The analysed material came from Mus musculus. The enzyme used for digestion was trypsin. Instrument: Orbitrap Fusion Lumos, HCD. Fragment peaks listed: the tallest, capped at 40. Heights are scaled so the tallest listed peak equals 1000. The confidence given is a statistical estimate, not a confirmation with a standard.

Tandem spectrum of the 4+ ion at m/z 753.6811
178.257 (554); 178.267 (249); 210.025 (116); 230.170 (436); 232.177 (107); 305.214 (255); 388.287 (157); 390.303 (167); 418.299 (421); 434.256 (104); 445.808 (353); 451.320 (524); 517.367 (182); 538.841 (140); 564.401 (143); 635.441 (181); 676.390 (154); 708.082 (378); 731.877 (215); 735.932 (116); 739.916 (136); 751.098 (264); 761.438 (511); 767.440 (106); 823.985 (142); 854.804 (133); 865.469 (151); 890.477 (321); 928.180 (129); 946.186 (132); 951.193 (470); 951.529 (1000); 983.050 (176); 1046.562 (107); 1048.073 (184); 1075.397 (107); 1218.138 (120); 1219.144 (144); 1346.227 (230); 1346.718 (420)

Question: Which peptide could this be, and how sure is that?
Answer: [TMTpro]-IVEDEPNK[TMTpro]IC[Carbamidomethyl]EADRVAIK[TMTpro]
Chance of being right: 99%
Competing matches: none found

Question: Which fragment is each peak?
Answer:
- 305.214: tag ion
- 390.303: a1
- 418.299: b1
- 445.808: y5^2
- 451.320: y1
- 517.367: b2
- 538.841: y7^2
- 564.401: y2
- 635.441: y3
- 708.082: y13^3
- 739.916: y10^2
- 751.098: y14^3
- 761.438: b4
- 767.440: b8^2
- 823.985: b9^2
- 865.469: y17^3
- 890.477: b5
- 1046.562: int PNK[TMTpro]IC[Carbamidomethyl]E